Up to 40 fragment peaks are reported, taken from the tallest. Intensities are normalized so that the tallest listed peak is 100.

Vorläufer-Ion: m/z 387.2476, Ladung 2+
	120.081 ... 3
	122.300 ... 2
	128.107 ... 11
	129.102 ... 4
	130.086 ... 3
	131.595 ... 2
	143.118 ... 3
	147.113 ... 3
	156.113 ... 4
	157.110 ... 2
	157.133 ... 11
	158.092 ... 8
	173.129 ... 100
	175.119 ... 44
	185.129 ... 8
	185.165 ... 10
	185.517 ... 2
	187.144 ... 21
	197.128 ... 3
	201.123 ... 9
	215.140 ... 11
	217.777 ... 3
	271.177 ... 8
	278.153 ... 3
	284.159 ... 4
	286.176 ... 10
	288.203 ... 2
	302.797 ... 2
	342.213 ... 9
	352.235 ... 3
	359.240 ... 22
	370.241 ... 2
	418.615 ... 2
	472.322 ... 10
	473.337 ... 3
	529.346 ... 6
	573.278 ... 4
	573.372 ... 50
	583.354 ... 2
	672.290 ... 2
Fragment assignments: 175.119 [y1 +R]; 288.203 [y2 +I]; 359.240 [y3 +A]; 472.322 [y4 +I]; 573.372 [y5 +T]; 201.123 [b2 +SI]; 157.110 [y1-H2O]; 158.092 [y1-NH3]; 271.177 [y2-NH3]; 342.213 [y3-NH3]; 284.159 [b3-H2O]; 173.129 [a2]; 157.133 [IA-CO internal]; 185.129 [IA internal]; 187.144 [IT-CO internal]; 197.128 [IT-H2O internal]; 215.140 [IT internal]; 286.176 [TIA internal]
Leading candidate: SITIAIR
Confidence in the match: 99%
Next best: none
Monoisotopic mass: 772.4807 Da
Explained intensity: 81%
From protein: Transcriptional regulator (PMI2799, B4EYW3)
Location: 112-118
Neutral mass: 772.481 Da
Order taken from the database: S1-I2

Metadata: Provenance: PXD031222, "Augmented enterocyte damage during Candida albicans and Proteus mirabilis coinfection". Species listed for the study: Candida albicans and Proteus mirabilis HI4320. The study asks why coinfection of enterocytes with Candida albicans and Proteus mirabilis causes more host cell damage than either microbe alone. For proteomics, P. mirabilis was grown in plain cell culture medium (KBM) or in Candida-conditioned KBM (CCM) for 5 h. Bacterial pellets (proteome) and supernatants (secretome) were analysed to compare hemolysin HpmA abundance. Experimental condition: strain: HI4320; medium: KBM cell culture medium; treatment: none (unconditioned medium); time: 5 h. The digesting enzyme was trypsin. Mass spectrometer: Q Exactive HF.